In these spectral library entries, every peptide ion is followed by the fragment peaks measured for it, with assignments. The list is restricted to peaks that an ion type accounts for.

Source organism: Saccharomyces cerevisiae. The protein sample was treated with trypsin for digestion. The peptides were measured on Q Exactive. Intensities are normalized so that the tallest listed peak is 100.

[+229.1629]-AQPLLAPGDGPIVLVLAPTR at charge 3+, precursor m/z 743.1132
{175.119, 21} y1
{230.171, 100} whole tag
{301.209, 21} b1
{429.268, 24} b2
{444.259, 12} y4
{557.343, 12} y5
{639.406, 20} b4
{656.414, 11} y6
{752.488, 23} b5
{769.497, 20} y7
{823.526, 33} b6
{868.563, 12} y8
{1135.725, 10} y11
{1149.655, 8} b10
Estimated probability: 0.99

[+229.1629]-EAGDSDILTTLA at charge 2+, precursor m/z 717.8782
{187.145, 7} internal-LT-28
{197.129, 3} internal-LT-18
{203.067, 2} internal-DS
{203.140, 4} y2
{215.140, 3} internal-LT
{230.171, 13} whole tag
{331.219, 1} a1
{359.214, 3} b1
{430.251, 3} b2
{487.273, 3} b3
{602.300, 10} b4
{671.321, 2} b5-18
{689.332, 3} b5
{786.348, 3} b6-18
{804.359, 100} b6
{889.448, 4} a7
{899.432, 1} b7-18
{917.444, 37} b7
{1002.534, 1} a8
{1030.528, 5} b8
{1113.566, 3} b9-18
{1214.615, 1} b10-18
Estimated probability: 0.99

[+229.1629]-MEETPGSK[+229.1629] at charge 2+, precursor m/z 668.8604
{230.171, 100} whole tag
{333.216, 17} a1
{361.211, 18} b1
{376.276, 15} y1
{462.260, 9} a2
{463.308, 6} y2
{490.254, 22} b2
{520.331, 6} y3
{591.302, 11} a3
{617.383, 59} y4
{619.297, 32} b3
{692.349, 10} a4
{702.334, 2} b4-18
{718.431, 12} y5
{720.345, 22} b4
{847.474, 4} y6
{874.418, 2} b6
{961.455, 2} b7
{976.514, 5} y7
Estimated probability: 0.99

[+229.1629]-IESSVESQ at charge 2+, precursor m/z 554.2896
{147.077, 74} y1
{216.098, 9} y2-18
{217.082, 26} y2-17
{229.119, 2} internal-VE
{230.171, 50} whole tag
{234.109, 41} y2
{315.260, 15} a1
{343.255, 21} b1
{444.303, 5} a2
{472.298, 25} b2
{531.335, 6} a3
{541.320, 7} b3-18
{559.330, 34} b3
{618.367, 28} a4
{628.352, 40} b4-18
{646.362, 100} b4
{717.436, 26} a5
{727.420, 13} b5-18
{745.431, 33} b5
{846.479, 10} a6
{874.473, 24} b6
{933.512, 3} a7
{943.493, 3} b7-18
{961.504, 2} b7
Estimated probability: 0.99

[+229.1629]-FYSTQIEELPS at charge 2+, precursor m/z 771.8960
{120.081, 12} immonium F
{136.076, 20} immonium Y
{203.103, 85} y2
{215.140, 7} internal-IE-28
{230.171, 100} whole tag
{241.083, 7} internal-EE-18
{243.135, 10} internal-IE
{259.093, 8} internal-EE
{349.245, 7} a1
{377.240, 13} b1
{540.304, 13} b2
{599.341, 5} a3
{609.323, 7} b3-18
{627.335, 20} b3
{710.373, 12} b4-18
{728.384, 24} b4
{828.448, 17} a5
{838.433, 11} b5-18
{856.441, 76} b5
{969.525, 20} b6
{1098.570, 26} b7
{1199.617, 5} a8
{1227.611, 16} b8
Estimated probability: 0.99